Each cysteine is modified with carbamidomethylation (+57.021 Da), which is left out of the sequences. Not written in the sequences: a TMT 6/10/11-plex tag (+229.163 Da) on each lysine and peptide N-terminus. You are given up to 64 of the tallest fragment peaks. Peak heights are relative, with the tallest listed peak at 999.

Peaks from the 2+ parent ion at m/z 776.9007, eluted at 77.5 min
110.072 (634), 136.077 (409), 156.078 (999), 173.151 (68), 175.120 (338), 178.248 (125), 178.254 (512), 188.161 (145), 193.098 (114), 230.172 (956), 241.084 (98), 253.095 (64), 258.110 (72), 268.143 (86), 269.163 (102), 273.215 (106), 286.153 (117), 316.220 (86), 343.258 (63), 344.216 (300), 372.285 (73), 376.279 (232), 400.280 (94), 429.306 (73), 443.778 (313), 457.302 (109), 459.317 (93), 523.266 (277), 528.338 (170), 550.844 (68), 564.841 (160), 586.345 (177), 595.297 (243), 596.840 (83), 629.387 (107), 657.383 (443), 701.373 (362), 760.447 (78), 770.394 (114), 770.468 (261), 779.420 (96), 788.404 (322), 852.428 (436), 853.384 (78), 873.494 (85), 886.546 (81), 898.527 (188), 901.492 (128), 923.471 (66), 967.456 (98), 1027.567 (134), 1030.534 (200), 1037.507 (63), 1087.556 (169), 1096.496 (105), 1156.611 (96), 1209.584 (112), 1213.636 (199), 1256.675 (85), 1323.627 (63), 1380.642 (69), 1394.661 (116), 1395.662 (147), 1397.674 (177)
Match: NLEDSLEGYQR - 99%
PTMs: only the fixed ones | Formula: C63[13C]4H106N17[15N]O24 | Mass error: +8.8 ppm | Cleavages seen: 9 of 10 | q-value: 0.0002 | Source protein: Chromosome partition protein Smc (smc, Q24U48) | Protein positions: 504-514 | Neutral mass: 1551.787 Da
Assigned peaks: 175.120 (y1), 523.266 (y4), 852.428 (y7), 967.456 (y8), 1096.496 (y9), 1209.584 (y10), 344.216 (b1), 457.302 (b2), 586.345 (b3), 701.373 (b4), 788.404 (b5), 901.492 (b6), 1030.534 (b7), 1087.556 (b8), 286.153 (y2-NH3), 770.394 (b5-H2O), 316.220 (a1), 429.306 (a2), 873.494 (a6), 136.077 (imm(Y)), 230.172 (whole tag)

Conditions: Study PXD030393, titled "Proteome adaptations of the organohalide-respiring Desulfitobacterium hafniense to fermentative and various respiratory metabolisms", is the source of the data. Sample: Desulfitobacterium hafniense DCB-2. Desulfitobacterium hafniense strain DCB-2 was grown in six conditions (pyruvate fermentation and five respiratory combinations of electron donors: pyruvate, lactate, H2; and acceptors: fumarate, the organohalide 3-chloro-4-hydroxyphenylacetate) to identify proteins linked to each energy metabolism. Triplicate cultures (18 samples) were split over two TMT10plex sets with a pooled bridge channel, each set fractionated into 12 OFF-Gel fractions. Cell pellets sonicated, SDS-solubilised, FASP digestion with Lys-C/trypsin, TMT10plex labelling, pooled, OFF-Gel fractionation into 12 fractions; nano RP C18 LC on Orbitrap Fusion Lumos, top-speed DDA with HCD. Sample conditions: strain: DCB-2; material: cells; extract: OFF-Gel peptide fraction; fraction: 01. Proteins were proteolysed with trypsin. Instrument: Orbitrap Fusion Lumos (fragmentation by HCD).